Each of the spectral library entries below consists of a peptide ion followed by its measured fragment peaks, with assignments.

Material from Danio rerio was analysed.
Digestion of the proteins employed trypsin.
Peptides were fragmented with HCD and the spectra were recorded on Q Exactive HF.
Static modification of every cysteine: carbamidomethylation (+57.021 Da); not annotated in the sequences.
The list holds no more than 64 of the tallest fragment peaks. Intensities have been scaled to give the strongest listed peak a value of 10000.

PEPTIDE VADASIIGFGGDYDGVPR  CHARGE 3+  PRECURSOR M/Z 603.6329
peak(110.072, 5928); peak(120.081, 10000) imm. F; peak(129.103, 6689); peak(130.087, 3401); peak(136.076, 6460) imm. Y
peak(143.118, 2297) a2; peak(147.113, 3508); peak(159.092, 1979); peak(171.113, 1676) b2; peak(171.149, 1022)
peak(175.120, 3772) y1; peak(177.102, 1521); peak(181.097, 987); peak(187.145, 3372); peak(197.130, 1437)
peak(199.181, 1213); peak(201.123, 9458); peak(215.140, 1484); peak(229.120, 1625); peak(233.129, 1356)
peak(233.765, 983); peak(235.120, 2329); peak(251.100, 976); peak(254.152, 989) internal GVP; peak(261.124, 3347)
peak(261.972, 1666); peak(272.173, 3647) y2; peak(279.100, 1389); peak(285.135, 936); peak(301.433, 1421)
peak(360.192, 1215); peak(375.056, 2091); peak(403.051, 3074); peak(426.202, 1043) b5-H2O; peak(428.261, 5215) y4
peak(535.300, 1521); peak(539.286, 1559) b6-H2O; peak(540.273, 1390); peak(543.287, 2900) y5; peak(545.266, 970)
peak(570.186, 1123); peak(592.323, 4521); peak(594.321, 1016); peak(630.622, 2771); peak(631.287, 1110)
peak(638.325, 1009); peak(649.306, 1342); peak(674.829, 1132) y13-NH3^2+; peak(675.325, 1189) y13-NH3^2+ 13C; peak(684.976, 1237)
peak(706.359, 1752) y6; peak(775.418, 1007); peak(834.391, 964); peak(835.381, 2556); peak(853.423, 1478)
peak(862.463, 1375); peak(878.396, 1891) y8; peak(935.422, 4685) y9; peak(948.458, 1799); peak(977.500, 3665)
peak(991.544, 2441); peak(1092.563, 1288); peak(1139.502, 2202) y11; peak(1140.536, 1129)
Confidence in the match: almost certain, 99%

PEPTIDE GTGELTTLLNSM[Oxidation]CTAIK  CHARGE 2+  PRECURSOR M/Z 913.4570
peak(110.072, 1755); peak(120.081, 6763); peak(129.102, 2220) y1-H2O; peak(136.076, 3123); peak(147.114, 1770) y1
peak(187.072, 1091); peak(199.181, 837); peak(216.098, 1132) b3; peak(221.092, 2546); peak(227.102, 1014)
peak(251.148, 967); peak(260.197, 1015) y2; peak(261.160, 1367); peak(314.137, 836); peak(318.181, 3643)
peak(323.139, 1093); peak(329.182, 811); peak(345.141, 1346) b4; peak(364.234, 2634); peak(368.161, 7803)
peak(431.267, 1346); peak(436.221, 1742); peak(442.193, 2981); peak(453.251, 3218); peak(481.245, 2362)
peak(527.285, 993); peak(555.276, 3120); peak(566.338, 1757); peak(638.327, 804); peak(683.375, 1615)
peak(737.381, 823); peak(753.358, 3311); peak(820.400, 1010); peak(826.380, 2013) y7; peak(834.398, 3472)
peak(843.942, 1096); peak(866.449, 2040); peak(866.953, 2385); peak(876.422, 1124) y16-NH3^2+; peak(890.943, 840)
peak(891.436, 1133); peak(934.972, 1120); peak(935.472, 1459); peak(940.423, 3452) y8; peak(947.981, 1470)
peak(956.991, 10000); peak(985.427, 1620); peak(989.494, 1479); peak(990.458, 966); peak(1007.455, 1593)
peak(1013.530, 2131); peak(1053.505, 4177) y9; peak(1113.518, 967); peak(1166.587, 1628) y10; peak(1186.582, 905)
peak(1230.601, 5718); peak(1232.600, 988); peak(1255.559, 1847); peak(1267.646, 2280) y11; peak(1268.620, 1172)
peak(1304.670, 1119); peak(1358.687, 1863); peak(1368.677, 4292) y12; peak(1471.777, 782)
Confidence in the match: almost certain, 99%

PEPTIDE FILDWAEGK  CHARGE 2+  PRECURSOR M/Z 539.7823
peak(110.072, 2314); peak(112.088, 470); peak(115.087, 493); peak(120.081, 10000) imm. F; peak(129.066, 1620)
peak(129.103, 3921) y1-H2O; peak(130.065, 1147); peak(130.087, 1559) y1-NH3; peak(136.076, 1750); peak(145.097, 587)
peak(147.113, 2524) y1; peak(159.078, 436); peak(159.092, 4495) imm. W; peak(170.060, 417); peak(171.077, 421)
peak(171.114, 635); peak(171.149, 602); peak(173.092, 559); peak(175.119, 2219); peak(183.149, 398)
peak(185.166, 490); peak(187.087, 480); peak(187.145, 415); peak(197.129, 658); peak(199.107, 498)
peak(199.181, 1498); peak(201.122, 660); peak(203.103, 441); peak(204.134, 1125) y2; peak(212.103, 419)
peak(215.140, 511); peak(216.099, 497); peak(221.128, 429); peak(228.135, 685); peak(233.165, 7905) a2
peak(240.098, 1403); peak(252.108, 716); peak(260.197, 735); peak(261.161, 1936) b2; peak(261.972, 436)
peak(262.150, 487); peak(288.203, 438); peak(301.427, 682); peak(302.113, 521) internal DW; peak(315.168, 650) y3-H2O
peak(333.177, 818) y3; peak(404.215, 1024) y4; peak(415.196, 822) internal LDW; peak(423.696, 422); peak(449.186, 498)
peak(522.280, 752); peak(559.357, 542); peak(590.294, 1248) y5; peak(595.262, 431); peak(674.397, 682)
peak(705.321, 1807) y6; peak(709.320, 588); peak(759.940, 534); peak(811.360, 456); peak(818.404, 5913) y7
peak(821.454, 1041); peak(852.401, 739); peak(917.413, 403); peak(931.497, 440) y8
Confidence in the match: almost certain, 99%

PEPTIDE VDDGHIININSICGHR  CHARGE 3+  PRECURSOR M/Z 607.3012
peak(110.072, 2316) imm. H; peak(120.081, 2502); peak(129.102, 3999); peak(130.086, 1272); peak(136.076, 3113)
peak(147.113, 2131); peak(157.134, 1539); peak(158.093, 751) y1-NH3; peak(159.092, 800); peak(173.129, 2048) internal SI-CO
peak(175.086, 1207); peak(175.120, 3274) y1; peak(185.092, 768); peak(185.165, 930); peak(186.386, 690)
peak(187.109, 1216) a2; peak(197.129, 1241); peak(199.181, 893); peak(201.123, 1569) internal SI; peak(202.082, 1208) internal NS
peak(214.155, 992); peak(215.103, 1304) b2; peak(219.077, 1016); peak(228.135, 1123) internal IN; peak(234.088, 2505)
peak(235.506, 718); peak(240.134, 1060); peak(260.198, 1268); peak(265.121, 1426) y4^2+; peak(278.114, 917)
peak(289.161, 1226); peak(297.123, 889); peak(301.433, 1257); peak(367.204, 815); peak(369.201, 2253) y3
peak(377.189, 1000); peak(422.148, 741); peak(425.141, 1048) internal DDGH; peak(496.222, 1167); peak(524.210, 2661) b5
peak(529.231, 10000) y4; peak(530.241, 1659); peak(530.325, 995); peak(581.290, 1023); peak(601.969, 1154)
peak(637.297, 2346) b6; peak(642.317, 2881) y5; peak(651.310, 1271); peak(666.340, 903); peak(712.315, 1012) y6-NH3
peak(729.350, 5928) y6; peak(750.380, 2225) b7; peak(751.369, 1293); peak(765.358, 1313); peak(843.390, 4248) y7
peak(852.902, 1116); peak(854.367, 1079); peak(864.423, 4839) b8; peak(878.435, 906); peak(882.403, 3420)
peak(962.523, 1415); peak(977.511, 2028) b9; peak(1014.607, 1215); peak(1070.514, 953) y9
Confidence in the match: almost certain, 99%